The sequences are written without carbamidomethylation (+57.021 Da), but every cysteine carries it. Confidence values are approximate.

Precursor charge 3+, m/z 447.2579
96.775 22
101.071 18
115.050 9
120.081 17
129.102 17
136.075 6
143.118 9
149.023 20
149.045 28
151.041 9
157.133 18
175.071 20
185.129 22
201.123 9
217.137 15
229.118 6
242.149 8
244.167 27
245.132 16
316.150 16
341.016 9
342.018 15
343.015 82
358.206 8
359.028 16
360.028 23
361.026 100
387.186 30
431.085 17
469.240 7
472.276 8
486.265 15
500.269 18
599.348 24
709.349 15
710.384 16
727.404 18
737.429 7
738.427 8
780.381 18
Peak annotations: 244.17 y2, 358.21 y3, 486.27 y4, 599.35 y5, 727.40 y6, 316.15 b3, 387.19 b4, 500.27 b5, 129.10 y1-H2O, 469.24 y4-NH3, 710.38 y6-NH3, 175.07 a2, 472.28 a5, 101.07 imm. Q
First choice: SDIALIQIQNPK, probability 98%
Modified residues: none | Formula: C59H102N16O19 | Precursor error: +0.9 ppm | Share of listed intensity explained: 32% | Cleavages seen: 8 of 11

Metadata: The study covers Escherichia coli and Bacillus subtilis subsp. subtilis 6051-HGW. Digestion protease: trypsin. These are HCD spectra acquired on Q Exactive Plus.